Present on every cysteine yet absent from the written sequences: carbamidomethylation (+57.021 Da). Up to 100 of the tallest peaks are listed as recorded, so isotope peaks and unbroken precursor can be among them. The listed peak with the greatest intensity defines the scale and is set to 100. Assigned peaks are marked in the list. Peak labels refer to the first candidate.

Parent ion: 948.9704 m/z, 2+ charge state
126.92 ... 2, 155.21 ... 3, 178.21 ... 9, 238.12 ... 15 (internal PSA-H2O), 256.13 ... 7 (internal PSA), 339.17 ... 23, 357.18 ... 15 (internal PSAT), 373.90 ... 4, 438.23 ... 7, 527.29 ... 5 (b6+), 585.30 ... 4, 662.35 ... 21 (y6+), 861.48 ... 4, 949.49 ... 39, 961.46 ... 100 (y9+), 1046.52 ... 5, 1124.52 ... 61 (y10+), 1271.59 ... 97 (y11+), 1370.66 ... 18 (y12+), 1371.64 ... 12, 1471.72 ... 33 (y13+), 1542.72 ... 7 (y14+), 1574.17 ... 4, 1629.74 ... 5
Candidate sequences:
1) AVPSATVFYPSDAVSTER - fairly high, 90%
Molecular formula: C84H129N21O29; Monoisotopic mass: 1895.9265 Da; Mass error: -0.1 ppm; Share of listed intensity explained: 76%; Bond coverage: 7 of 17; Protein's organism: Trichoplusia ni; Order not shown by the fragments: A1-S4, P10-D12, A13-R18

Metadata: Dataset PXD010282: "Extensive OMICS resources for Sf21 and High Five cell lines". The study covers Spodoptera frugiperda and Trichoplusia ni. Experimental condition: strain: High Five; material: cells; extract: tryptic peptides, high pH reversed-phase prefractionated; method: MaxQuant Andromeda peak list, HCD FTMS. The protein sample was treated with trypsin for digestion. Charge deconvolution was applied to those fragments whose charge was readable.